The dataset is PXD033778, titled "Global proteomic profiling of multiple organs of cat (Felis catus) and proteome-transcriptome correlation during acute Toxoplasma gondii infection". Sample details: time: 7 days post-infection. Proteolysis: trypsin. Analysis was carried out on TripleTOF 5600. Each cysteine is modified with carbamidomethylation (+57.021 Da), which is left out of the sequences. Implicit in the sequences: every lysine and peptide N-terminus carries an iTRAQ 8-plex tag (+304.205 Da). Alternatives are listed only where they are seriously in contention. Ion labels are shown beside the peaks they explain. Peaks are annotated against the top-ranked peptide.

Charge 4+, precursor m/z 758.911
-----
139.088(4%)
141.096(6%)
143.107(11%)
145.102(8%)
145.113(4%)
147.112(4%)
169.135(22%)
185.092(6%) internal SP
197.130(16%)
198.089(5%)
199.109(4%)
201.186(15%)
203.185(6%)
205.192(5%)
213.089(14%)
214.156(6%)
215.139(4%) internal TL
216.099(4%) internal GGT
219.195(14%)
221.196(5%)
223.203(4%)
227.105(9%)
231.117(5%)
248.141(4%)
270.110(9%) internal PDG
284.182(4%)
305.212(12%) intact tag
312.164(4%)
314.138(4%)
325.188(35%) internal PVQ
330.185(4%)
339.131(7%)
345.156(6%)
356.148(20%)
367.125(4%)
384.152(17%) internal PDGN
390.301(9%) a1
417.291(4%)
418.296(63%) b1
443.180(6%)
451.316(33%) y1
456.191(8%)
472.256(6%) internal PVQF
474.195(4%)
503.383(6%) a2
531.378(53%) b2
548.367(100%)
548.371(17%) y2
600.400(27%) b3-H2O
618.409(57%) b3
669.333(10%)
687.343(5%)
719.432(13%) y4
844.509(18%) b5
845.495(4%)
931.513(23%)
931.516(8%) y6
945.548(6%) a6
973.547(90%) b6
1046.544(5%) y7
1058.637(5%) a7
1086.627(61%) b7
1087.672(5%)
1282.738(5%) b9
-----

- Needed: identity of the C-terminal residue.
  K (lysine).

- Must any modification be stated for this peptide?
  The answer is no.

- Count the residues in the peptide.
  The peptide has 23 residues.

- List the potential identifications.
  LISPEELPVQFGGTLTDPDGNPK (0.99)

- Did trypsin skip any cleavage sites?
  Zero missed sites.

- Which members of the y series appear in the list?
  y1, y2, y4, y6 and y7.

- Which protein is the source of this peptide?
  CRAL-TRIO domain-containing protein (SEC14L3, A0ABI8A7K4), residues 231 to 253.

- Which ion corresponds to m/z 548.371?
  The ion y2 accounts for m/z 548.371: the last 2 residues (PK), charge 1+.